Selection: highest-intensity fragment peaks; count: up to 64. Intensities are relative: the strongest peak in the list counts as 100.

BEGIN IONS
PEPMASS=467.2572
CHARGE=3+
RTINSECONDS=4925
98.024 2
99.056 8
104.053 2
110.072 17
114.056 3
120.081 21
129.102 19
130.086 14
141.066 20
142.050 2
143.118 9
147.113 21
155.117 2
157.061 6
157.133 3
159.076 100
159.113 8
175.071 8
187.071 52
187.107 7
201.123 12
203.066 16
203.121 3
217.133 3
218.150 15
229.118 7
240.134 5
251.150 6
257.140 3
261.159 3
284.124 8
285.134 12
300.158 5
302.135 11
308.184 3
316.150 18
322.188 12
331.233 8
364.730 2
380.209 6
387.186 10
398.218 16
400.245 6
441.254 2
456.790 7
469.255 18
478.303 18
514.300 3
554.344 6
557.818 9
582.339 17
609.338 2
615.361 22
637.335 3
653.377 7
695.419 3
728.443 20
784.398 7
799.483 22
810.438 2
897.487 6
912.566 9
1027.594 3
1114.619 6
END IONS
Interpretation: DAVSDLALHFLAK
Confidence: 99%
PTMs: none
Elemental formula: C64H102N16O19
Calculated mass: 1398.7507 Da
Intensity explained: 81%
Cleavages seen: 11 of 12
Protein's organism: Dreissena polymorpha
Precursor neutral mass: 1398.750 Da
Annotated peaks: a2 (159.076) | b2 (187.071) | y7 (799.483) | y5 (615.361) | F immonium (120.081) | y1 (147.113) | y6 (728.443) | y1-H2O (129.102) | int SDL (316.150) | int ALHF (469.255) | y4 (478.303) | H immonium (110.072) | int SD (203.066) | int LHF (398.218) | y2 (218.150) | y1-NH3 (130.086) | int ALH (322.188) | y2-NH3 (201.123) | int HF (285.134) | int VSD (302.135) | int SDLA (387.186) | y10++ (557.818) | y8 (912.566) | int VS-CO (159.113) | int SD-CO (175.071) | y3 (331.233) | int VSD-H2O (284.124) | y8++ (456.790) | int VS (187.107) | int DL (229.118) | int LH (251.150) | y7++ (400.245) | y10 (1114.619) | int DLA (300.158) | int FL (261.159) | y9++ (514.300) | int HF-CO (257.140) | y5++ (308.184) | y9 (1027.594) | y6++ (364.730)

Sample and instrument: The sample was prepared from Dreissena polymorpha. Enzyme: trypsin. The spectra were recorded on Q Exactive HF.